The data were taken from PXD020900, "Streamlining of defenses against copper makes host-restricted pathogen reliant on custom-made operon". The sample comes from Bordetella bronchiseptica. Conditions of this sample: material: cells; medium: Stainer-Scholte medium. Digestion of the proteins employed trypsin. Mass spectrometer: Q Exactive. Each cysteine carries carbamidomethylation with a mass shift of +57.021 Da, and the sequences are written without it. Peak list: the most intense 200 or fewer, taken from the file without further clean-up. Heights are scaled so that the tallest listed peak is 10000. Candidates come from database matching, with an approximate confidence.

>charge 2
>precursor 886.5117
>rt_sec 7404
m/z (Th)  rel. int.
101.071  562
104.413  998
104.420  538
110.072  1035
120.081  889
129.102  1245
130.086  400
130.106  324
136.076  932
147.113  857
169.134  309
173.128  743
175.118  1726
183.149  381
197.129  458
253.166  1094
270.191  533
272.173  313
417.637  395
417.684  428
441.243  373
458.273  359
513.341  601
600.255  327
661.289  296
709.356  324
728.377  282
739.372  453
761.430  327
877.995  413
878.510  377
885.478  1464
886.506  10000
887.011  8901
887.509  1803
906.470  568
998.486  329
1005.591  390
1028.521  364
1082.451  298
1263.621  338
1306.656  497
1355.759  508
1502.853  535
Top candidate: IRFPNTSSIGIKPVSR, probability 90%
Modifications: none
Calculated mass: 1771.0105 Da
Mass error: -0.9 ppm
Matched intensity: 60%
Bond coverage: 4 of 15
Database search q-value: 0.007
Source protein: Isocitrate dehydrogenase [NADP] (icd, A0ABR4RLH2)
Location: 190-205
Protein's organism: Bordetella bronchiseptica
Order taken from the database: I1-R2, P4-K12, P13-S15
Matched peaks:
120.08	imm. F
175.12	y1
253.17	b2-NH3
270.19	b2
441.24	y4-NH3
458.27	y4
878.00	parent-NH3(2+)
886.51	parent(2+)
887.01	parent(2+) isotope
887.51	parent(2+) 2nd isotope
1355.76	y13